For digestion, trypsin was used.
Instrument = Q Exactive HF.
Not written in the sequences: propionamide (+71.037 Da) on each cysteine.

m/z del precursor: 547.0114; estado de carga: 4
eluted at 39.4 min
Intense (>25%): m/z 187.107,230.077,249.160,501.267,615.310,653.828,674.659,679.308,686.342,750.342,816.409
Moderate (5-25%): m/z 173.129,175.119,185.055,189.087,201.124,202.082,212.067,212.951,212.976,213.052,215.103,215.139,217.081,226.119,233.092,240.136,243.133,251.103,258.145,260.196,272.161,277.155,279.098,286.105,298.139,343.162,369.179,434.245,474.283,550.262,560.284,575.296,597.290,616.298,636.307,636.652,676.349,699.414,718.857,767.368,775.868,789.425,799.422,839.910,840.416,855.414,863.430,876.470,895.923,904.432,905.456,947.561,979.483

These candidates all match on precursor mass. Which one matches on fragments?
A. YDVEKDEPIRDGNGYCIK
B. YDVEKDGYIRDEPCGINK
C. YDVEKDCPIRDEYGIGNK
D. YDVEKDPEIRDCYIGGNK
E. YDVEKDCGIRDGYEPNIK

YDVEKDEPIRDGNGYCIK, listed as A. Tally of matched b and y ions: 11 for A, 8 for B, 8 for C, 8 for D and 9 for E.

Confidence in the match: 99%
Fragment assignments: a2 (251.103) | y2 (260.196) | b2 (279.098) | y3 (434.245) | y14^3 (560.284) | y16^3 (636.307) | y11^2 (653.828) | y17^3 (674.659) | b6 (750.342) | y13-17^2 (767.368) | y13^2 (775.868) | y14^2 (839.910) | y14^2 13C (840.416) | y15-17^2 (895.923) | y15^2 (904.432)
Probable co-eluting peptide: DNLAEDIM[Oxidation]R, charge 2, m/z 546.75; its peaks: y1 (175.119) | b2 (230.077) | b3 (343.162) | y4 (550.262) | y5 (679.308) | y7 (863.430)